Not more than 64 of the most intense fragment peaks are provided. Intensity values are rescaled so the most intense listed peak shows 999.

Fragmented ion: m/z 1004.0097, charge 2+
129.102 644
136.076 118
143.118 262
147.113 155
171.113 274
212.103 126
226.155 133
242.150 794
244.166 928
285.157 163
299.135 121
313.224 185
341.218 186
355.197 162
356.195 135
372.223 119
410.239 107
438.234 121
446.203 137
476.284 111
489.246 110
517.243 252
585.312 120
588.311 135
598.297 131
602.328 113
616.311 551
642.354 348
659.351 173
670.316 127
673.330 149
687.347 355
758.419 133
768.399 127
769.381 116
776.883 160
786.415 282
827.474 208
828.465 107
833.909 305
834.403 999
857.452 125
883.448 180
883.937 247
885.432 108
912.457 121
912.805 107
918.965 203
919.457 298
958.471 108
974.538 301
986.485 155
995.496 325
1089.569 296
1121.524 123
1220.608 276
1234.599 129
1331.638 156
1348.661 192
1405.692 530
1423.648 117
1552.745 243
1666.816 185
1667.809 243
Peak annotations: 147.113 is y(1); 244.166 is y(2); 372.223 is y(3); 642.354 is y(6); 827.474 is y(8); 974.538 is y(9); 1089.569 is y(10); 1220.608 is y(11); 1348.661 is y(12); 1405.692 is y(13); 1552.745 is y(14); 776.883 is y(14)++; 1666.816 is y(15); 833.909 is y(15)++; 883.448 is y(16)++; 918.965 is y(17)++; 171.113 is b(2); 242.150 is b(3); 341.218 is b(4); 602.328 is b(6); 659.351 is b(7); 129.102 is y(1)-H2O; 226.155 is y(2)-H2O; 355.197 is y(3)-NH3; 1331.638 is y(12)-NH3; 438.234 is b(5)-NH3; 143.118 is a(2); 313.224 is a(4); 995.496 is precursor-NH3++; 285.157 is int(AVN); 1667.809 is y(15) isotope
Interpretation: GIAVNFGQMDFGKGNVQPK
ID confidence: very high, 99%
Modified residues: none; Calculated mass: 2006.0044 Da; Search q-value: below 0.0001; Source protein: Energy transducer TonB (Celly_2041, F0RDV2); Organism: Cellulophaga lytica; Residues the ladder does not order: G1-I2, G12-K13, G14-V16

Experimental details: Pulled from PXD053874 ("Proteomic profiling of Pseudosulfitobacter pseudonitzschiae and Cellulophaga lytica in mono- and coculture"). Species listed for the study: Cellulophaga lytica and Pseudosulfitobacter pseudonitzschiae. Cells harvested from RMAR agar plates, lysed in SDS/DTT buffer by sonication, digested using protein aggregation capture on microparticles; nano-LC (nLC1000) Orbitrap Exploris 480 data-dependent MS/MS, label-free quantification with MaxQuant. Experimental condition: material: cells from agar colonies; medium: RMAR agar (1.2% agar). Proteins were proteolysed with trypsin. MS2 spectra: HCD, acquired on Orbitrap Exploris 480.